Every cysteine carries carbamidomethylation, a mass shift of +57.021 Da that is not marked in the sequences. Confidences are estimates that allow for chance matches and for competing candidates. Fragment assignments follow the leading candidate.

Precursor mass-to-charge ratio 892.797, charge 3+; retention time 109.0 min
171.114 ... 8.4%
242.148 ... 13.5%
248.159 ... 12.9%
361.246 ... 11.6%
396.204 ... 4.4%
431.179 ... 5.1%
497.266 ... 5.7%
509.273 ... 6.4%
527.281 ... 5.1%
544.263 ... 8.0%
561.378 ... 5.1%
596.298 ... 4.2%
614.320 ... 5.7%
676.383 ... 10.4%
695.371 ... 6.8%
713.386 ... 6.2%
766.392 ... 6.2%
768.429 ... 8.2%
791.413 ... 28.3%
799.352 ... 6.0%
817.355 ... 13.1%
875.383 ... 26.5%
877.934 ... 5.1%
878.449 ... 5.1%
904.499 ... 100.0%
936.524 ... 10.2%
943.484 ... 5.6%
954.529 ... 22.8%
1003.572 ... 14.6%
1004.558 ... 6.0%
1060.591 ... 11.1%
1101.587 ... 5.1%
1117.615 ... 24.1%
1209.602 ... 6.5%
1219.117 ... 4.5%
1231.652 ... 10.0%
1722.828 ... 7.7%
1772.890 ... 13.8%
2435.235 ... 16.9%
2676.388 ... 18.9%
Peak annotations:
| m/z | ion |
|---|---|
| 248.159 | y2 |
| 361.246 | y3 |
| 676.383 | y6 |
| 791.413 | y7 |
| 396.204 | y7²⁺ |
| 904.499 | y8 |
| 1003.572 | y9 |
| 1060.591 | y10 |
| 1117.615 | y11 |
| 1231.652 | y12 |
| 1722.828 | y16 |
| 2435.235 | y24 |
| 171.114 | b2 |
| 242.148 | b3 |
| 497.266 | b6 |
| 768.429 | b9 |
| 954.529 | b11 |
| 1101.587 | b12 |
| 1772.890 | b19 |
| 1209.602 | y24-NH3²⁺ |
| 936.524 | b11-H2O |
| 2676.388 | parent |
| 431.179 | int DDTV |
| 527.281 | int PGTGTL |
Candidates: {"GLAPGTGTLSVFTNENGGVIDDTVITK": "99%"}
Calculated mass: 2675.3654 Da
Intensity explained: 76%
Cleavages seen: 15 of 26
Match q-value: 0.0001
Measured neutral mass: 2675.369 Da
Order not shown by the fragments: G1-L2, P4-T6, G7-L9, S10-V11, T13-E15, D22-V24, T26-K27

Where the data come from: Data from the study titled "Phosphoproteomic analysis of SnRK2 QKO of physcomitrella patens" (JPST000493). Sample details: organism: Physcomitrella patens. Digestion was done with trypsin. Measured on TripleTOF 5600.